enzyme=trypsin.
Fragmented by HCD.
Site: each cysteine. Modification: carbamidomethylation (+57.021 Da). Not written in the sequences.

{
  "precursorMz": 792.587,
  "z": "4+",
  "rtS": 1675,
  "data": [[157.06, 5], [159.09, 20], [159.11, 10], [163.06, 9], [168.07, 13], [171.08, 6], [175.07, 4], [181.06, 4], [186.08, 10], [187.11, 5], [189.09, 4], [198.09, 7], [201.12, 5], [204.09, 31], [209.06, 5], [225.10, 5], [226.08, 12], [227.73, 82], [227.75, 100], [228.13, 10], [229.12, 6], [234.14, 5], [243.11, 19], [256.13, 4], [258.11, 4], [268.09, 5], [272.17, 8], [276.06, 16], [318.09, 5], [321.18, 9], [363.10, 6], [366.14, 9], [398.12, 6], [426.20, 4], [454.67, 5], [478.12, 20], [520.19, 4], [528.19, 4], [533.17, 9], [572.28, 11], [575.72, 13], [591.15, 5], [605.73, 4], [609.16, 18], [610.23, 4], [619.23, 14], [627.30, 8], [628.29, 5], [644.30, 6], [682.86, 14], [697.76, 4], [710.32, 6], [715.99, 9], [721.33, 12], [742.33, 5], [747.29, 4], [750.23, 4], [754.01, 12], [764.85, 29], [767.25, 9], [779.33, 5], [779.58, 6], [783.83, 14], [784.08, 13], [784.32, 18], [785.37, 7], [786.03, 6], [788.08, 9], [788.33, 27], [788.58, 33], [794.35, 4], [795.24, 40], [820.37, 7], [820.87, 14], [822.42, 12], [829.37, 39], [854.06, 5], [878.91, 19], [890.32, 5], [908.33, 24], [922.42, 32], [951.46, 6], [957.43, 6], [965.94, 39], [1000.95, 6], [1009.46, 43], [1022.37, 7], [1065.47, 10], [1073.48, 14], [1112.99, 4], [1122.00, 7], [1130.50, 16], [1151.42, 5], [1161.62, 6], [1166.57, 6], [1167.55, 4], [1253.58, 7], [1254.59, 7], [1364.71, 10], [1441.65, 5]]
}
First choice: CDSDMWINQSSSVESSTSSQEHLNHSSK, probability 99%
Modified residues: only the fixed ones | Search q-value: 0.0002 | Observed mass: 3166.319 Da
Peak assignments: 234.14 is y2 | 321.18 is y3 | 572.28 is y5 | 822.42 is y7 | 951.46 is y8 | 1253.58 is y11 | 627.30 is y11++ | 721.33 is y13++ | 764.85 is y14++ | 829.37 is y15++ | 878.91 is y16++ | 922.42 is y17++ | 965.94 is y18++ | 644.30 is y18+++ | 1009.46 is y19++ | 1073.48 is y20++ | 715.99 is y20+++ | 1130.50 is y21++ | 754.01 is y21+++ | 276.06 is b2 | 363.10 is b3 | 478.12 is b4 | 609.16 is b5 | 795.24 is b6 | 908.33 is b7 | 1022.37 is b8 | 820.37 is y15-H2O++ | 957.43 is y18-NH3++ | 1000.95 is y19-NH3++ | 1122.00 is y21-NH3++ | 591.15 is b5-H2O | 890.32 is b7-H2O | 767.25 is a6 | 788.08 is p-H2O++++ | 788.33 is p-NH3++++ | 157.06 is internal SS-H2O | 159.11 is internal SV-CO | 171.08 is internal ST-H2O | 175.07 is internal SS | 187.11 is internal SV | 189.09 is internal ST | 201.12 is internal VE-CO | 225.10 is internal HS | 228.13 is internal IN | 229.12 is internal VE | 243.11 is internal NQ | 258.11 is internal QE | 318.09 is internal DSD | 159.09 is imm W | 788.58 is p-NH3++++ isotope | 820.87 is y15-H2O++ isotope | 1254.59 is y11 isotope